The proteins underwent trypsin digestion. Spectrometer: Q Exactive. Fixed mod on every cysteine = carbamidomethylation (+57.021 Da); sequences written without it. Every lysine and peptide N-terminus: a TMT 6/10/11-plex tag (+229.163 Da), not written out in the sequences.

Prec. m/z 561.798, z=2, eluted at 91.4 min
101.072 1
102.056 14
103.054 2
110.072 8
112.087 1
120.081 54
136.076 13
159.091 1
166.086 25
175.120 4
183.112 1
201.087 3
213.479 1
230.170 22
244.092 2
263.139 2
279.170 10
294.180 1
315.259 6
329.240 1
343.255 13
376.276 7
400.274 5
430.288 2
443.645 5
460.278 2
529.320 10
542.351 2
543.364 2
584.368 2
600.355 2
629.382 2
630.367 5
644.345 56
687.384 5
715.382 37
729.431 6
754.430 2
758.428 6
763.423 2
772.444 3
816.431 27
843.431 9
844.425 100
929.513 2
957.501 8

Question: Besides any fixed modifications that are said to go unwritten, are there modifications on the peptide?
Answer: None.

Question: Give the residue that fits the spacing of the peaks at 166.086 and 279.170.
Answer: Observed difference: 113.084. Matching residue: leucine or isoleucine (L/I). Residue mass: 113.084.

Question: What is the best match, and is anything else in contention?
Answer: IGEDAELF
Posterior probability: 99%
Close rivals: none

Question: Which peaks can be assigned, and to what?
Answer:
* 102.056 = Imm-E
* 120.081 = Imm-F
* 166.086 = y_1
* 201.087 = internal-AE
* 230.170 = tag ion
* 279.170 = y_2
* 315.259 = a_1
* 343.255 = b_1
* 400.274 = b_2
* 529.320 = b_3
* 644.345 = b_4
* 687.384 = a_5
* 715.382 = b_5
* 816.431 = a_6
* 844.425 = b_6
* 929.513 = a_7
* 957.501 = b_7

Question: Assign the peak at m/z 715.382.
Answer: m/z 715.382 = b_5; the first 5 residues (IGEDA), charge 1+.

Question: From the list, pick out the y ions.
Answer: y1 and y2.